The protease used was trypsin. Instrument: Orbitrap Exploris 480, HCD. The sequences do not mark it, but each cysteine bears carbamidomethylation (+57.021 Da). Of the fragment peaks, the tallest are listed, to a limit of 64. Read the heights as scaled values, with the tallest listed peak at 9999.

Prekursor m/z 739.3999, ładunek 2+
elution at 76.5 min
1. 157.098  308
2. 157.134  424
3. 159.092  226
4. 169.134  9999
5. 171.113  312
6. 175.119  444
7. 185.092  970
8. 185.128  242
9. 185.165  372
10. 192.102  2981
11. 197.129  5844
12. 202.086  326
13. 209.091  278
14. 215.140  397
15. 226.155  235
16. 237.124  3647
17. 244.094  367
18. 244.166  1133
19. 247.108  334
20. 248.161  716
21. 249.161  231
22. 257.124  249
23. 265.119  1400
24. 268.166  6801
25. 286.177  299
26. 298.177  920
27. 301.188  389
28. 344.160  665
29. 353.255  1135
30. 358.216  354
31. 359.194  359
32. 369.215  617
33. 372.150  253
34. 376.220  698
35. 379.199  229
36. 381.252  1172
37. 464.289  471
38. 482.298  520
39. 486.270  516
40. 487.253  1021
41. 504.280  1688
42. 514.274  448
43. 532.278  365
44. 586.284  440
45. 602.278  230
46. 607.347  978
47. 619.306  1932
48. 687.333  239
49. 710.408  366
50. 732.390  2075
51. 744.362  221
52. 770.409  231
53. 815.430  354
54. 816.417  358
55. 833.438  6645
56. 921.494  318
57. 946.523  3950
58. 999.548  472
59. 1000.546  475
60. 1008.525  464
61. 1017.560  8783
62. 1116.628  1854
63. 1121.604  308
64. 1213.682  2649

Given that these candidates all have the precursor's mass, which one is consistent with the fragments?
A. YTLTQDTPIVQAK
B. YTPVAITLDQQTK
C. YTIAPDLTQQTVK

B
Matching b and y ions: 4 for A, 13 for B and 3 for C.

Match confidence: 99%
Marked peaks:
y2	248.16
y3	376.22
y4	504.28
y5	619.31
y6	732.39
y7	833.44
y8	946.52
y9	1017.56
y10	1116.63
y11	1213.68
y11^2	607.35
b2	265.12
b5	532.28
y3-17	359.19
y4-18	486.27
y4-17	487.25
y5-17	602.28
y7-18	815.43
y7-17	816.42
y9-18	999.55
b2-18	247.11
b3-18	344.16
a2	237.12
int. AI-28	157.13
int. PV-28	169.13
int. VA	171.11
int. AI	185.13
int. PV	197.13
int. IT	215.14
int. DQ	244.09
int. QQ	257.12
int. PVA	268.17
int. AIT	286.18
int. TPV	298.18
int. TPVA	369.22
int. DQQ	372.15
int. PVAI	381.25
int. PVAIT	482.30
y9-18 M+1	1000.55